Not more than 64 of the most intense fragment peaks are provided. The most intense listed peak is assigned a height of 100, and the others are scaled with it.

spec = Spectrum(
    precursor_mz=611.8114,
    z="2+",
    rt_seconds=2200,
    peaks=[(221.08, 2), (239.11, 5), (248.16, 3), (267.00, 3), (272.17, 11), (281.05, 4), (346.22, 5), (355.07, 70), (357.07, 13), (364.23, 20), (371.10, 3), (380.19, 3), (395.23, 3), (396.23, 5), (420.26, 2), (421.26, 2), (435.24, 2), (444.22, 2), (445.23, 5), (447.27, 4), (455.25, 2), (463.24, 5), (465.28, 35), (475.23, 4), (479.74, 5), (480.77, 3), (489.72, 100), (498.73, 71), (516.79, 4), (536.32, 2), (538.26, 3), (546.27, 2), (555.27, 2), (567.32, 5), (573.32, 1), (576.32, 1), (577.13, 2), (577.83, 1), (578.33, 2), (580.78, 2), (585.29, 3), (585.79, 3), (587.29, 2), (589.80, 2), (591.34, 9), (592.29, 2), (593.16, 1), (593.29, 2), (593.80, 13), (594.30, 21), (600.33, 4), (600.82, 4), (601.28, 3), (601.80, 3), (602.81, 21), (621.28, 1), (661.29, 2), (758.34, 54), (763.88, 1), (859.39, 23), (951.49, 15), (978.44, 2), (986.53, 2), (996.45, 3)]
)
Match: LIHTPGENGER, probability 99%
PTMs: none
Chemical formula: C51H83N17O18
Calculated monoisotopic mass: 1221.6102 Da
Matched intensity: 57%
Precursor neutral mass: 1221.608 Da
Assigned peaks:
  475.23 y4
  661.29 y6 +GE
  758.34 y7 +P
  859.39 y8 +T
  996.45 y9 +H
  498.73 y9^2+
  555.27 y10^2+ +I
  364.23 b3 +LIH
  465.28 b4 +T
  978.44 y9-H2O
  489.72 y9-H2O^2+
  546.27 y10-H2O^2+
  346.22 b3-H2O
  447.27 b4-H2O
  602.81 precursor-H2O^2+
  239.11 int. HT

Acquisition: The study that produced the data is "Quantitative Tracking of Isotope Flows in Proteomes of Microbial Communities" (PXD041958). Sample details: organism: acid mine drainage microbial community; material: biofilm; time: time point 0; setting: laboratory bioreactor, 40 °C, aerobic. The protease here was trypsin. Run on LTQ Orbitrap Velos, fragmented with CID.